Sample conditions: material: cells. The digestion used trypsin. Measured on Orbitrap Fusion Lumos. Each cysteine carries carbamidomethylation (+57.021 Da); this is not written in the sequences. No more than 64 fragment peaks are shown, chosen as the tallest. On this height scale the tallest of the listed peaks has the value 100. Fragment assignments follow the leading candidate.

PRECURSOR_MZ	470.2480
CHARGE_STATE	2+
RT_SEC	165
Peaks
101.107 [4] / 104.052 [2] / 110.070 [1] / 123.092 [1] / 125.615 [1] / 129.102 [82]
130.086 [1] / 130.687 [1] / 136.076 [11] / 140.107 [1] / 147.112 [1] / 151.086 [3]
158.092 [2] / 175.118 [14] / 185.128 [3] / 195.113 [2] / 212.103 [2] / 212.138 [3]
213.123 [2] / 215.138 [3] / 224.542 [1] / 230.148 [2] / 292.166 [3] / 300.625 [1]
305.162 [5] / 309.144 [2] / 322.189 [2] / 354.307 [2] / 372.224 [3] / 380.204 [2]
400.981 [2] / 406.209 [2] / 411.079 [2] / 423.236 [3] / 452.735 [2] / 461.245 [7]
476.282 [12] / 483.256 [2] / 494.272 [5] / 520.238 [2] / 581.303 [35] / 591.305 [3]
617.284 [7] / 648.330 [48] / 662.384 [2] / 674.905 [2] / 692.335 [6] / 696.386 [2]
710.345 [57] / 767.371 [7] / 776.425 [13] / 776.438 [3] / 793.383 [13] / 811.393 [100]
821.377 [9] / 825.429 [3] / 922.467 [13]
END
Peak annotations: 175.118 (y1+ +R), 322.189 (y2+ +F), 423.236 (y3+ +T), 494.272 (y4+ +A), 581.303 (y5+ +S), 710.345 (y6+ +E), 811.393 (y7+ +T), 230.148 (b2+ +KT), 158.092 (y1-NH3+), 305.162 (y2-NH3+), 406.209 (y3-NH3+), 692.335 (y6-H2O+), 793.383 (y7-H2O+), 212.138 (b2-H2O+), 213.123 (b2-NH3+), 101.107 (a1+), 461.245 (p-H2O++)
Candidates, best first:
* KTESATFR (secure)
Precursor mass error: -0.7 ppm | Explained intensity: 50% | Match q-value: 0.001 | Observed mass: 938.481 Da | Residues the ladder does not order: none